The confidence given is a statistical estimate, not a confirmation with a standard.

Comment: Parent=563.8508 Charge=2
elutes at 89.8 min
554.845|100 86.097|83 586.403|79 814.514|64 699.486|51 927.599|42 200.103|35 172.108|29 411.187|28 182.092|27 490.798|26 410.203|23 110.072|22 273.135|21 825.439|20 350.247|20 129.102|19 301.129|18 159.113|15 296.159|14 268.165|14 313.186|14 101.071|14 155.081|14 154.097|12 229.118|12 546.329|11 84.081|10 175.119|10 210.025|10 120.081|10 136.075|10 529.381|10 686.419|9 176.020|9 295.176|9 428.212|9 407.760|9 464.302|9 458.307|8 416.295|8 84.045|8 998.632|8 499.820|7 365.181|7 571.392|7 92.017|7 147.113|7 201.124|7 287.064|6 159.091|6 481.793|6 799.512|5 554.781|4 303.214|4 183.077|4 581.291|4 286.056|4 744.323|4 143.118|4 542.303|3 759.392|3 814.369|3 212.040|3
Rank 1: QAIDLGLLRK
Est. probability: 50%
Lower-ranked matches: QALDLGLLRK (prob. 50%)
These differ only by I and L, which have the same mass.
Observed mass: 1125.687 Da
Labelled peaks, assuming the first: 84.045 (imm(Q-NH3)), 84.081 (imm(K-NH3)), 86.097 (imm(L/I)), 101.071 (a1), 129.102 (y1-H2O), 147.113 (y1), 172.108 (a2), 182.092 (b2-H2O), 183.077 (b2-NH3), 200.103 (b2), 201.124 (internal-ID-CO), 229.118 (internal-ID), 295.176 (b3-H2O), 296.159 (b3-NH3), 303.214 (y2), 313.186 (b3), 350.247 (y6²⁺), 407.760 (y7²⁺), 410.203 (b4-H2O), 411.187 (b4-NH3), 416.295 (y3), 428.212 (b4), 464.302 (y8²⁺), 481.793 (b9-H2O²⁺), 490.798 (b9²⁺), 499.820 (y9²⁺), 529.381 (y4), 554.845 (precursor-H2O²⁺), 581.291 (b6-NH3), 586.403 (y5), 699.486 (y6), 814.514 (y7), 927.599 (y8), 998.632 (y9)

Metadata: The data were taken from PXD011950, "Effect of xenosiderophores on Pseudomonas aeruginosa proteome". Taxonomy: Pseudomonas aeruginosa PAO1. Conditions of this sample: strain: PAO1; material: cell lysate; medium: iron-starvation medium. Enzymatic digestion was performed using trypsin. Acquisition instrument: Q Exactive.